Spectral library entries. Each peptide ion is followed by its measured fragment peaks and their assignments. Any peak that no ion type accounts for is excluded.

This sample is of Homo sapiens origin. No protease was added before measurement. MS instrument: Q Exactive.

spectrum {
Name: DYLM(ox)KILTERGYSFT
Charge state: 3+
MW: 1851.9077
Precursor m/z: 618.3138
m/z (Th)	I(rel)	Annotation
1586.792	444	b_13
1568.777	418	b_13-18
1499.763	115	b_12
1471.773	215	a_12
1073.528	239	y_9
960.443	219	y_8
780.399	240	b_6
539.223	235	b_4
392.183	299	b_3
279.097	468	b_2
276.137	102	int. M(ox)K
267.133	107	y_2
251.102	749	a_2
136.076	215	immonium Y
120.081	999	immonium F
}
Probability: 99%

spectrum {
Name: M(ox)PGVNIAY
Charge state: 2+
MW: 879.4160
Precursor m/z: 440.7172
m/z (Th)	I(rel)	Annotation
699.352	44	b_7
682.323	37	b_7-17
635.351	100	b_7-64
628.312	738	b_6
611.291	101	b_6-17
610.304	63	b_6-18
600.316	180	a_6
564.315	302	b_6-64
515.228	999	b_5
497.218	72	b_5-18
487.235	45	a_5
481.274	102	int. PGVNI
451.228	168	b_5-64
401.187	131	b_4
384.225	38	int. GVNI
373.192	69	a_4
368.192	103	int. PGVN
302.119	52	b_3
271.140	40	int. GVN
254.149	32	int. PGV
253.118	89	y_2
245.095	54	b_2
182.081	673	y_1
136.076	435	immonium Y
}
Probability: 99%

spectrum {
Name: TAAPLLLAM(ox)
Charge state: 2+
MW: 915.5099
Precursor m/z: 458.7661
m/z (Th)	I(rel)	Annotation
744.430	69	y_7
680.435	110	b_7
673.399	156	y_6
662.420	93	b_7-18
609.398	271	y_6-64
567.351	256	b_6
549.340	150	b_6-18
539.358	85	a_6
508.349	260	int. PLLLA
463.259	48	y_4
454.266	127	b_5
437.312	244	int. PLLL
436.255	57	b_5-18
395.265	194	int. APLL
350.175	160	y_3
324.228	583	int. PLL
286.176	51	y_3-64
282.181	114	int. APL
244.129	142	b_3
237.090	769	y_2
227.176	50	int. LL
211.144	362	int. PL
183.149	160	int. PL-28
173.092	859	b_2
166.053	999	y_1
145.097	431	a_2
}
Probability: 99%

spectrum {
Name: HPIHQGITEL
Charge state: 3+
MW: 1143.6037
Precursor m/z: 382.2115
m/z (Th)	I(rel)	Annotation
884.477	82	b_8
866.465	472	b_8-18
783.423	212	b_7
670.342	999	b_6
652.332	87	b_6-18
646.366	49	int. PIHQGI
613.317	196	b_5
585.328	42	a_5
533.283	68	int. PIHQG
485.262	163	b_4
476.260	47	int. PIHQ
467.252	51	b_4-18
436.229	34	int. IHQG
348.202	68	b_3
330.193	82	b_3-18
327.163	31	b_6-17^2
326.669	31	b_6-18^2
266.124	28	int. HQ
243.134	105	b_4^2
235.119	77	b_2
231.098	26	int. TE
132.102	298	y_1
}
Probability: 99%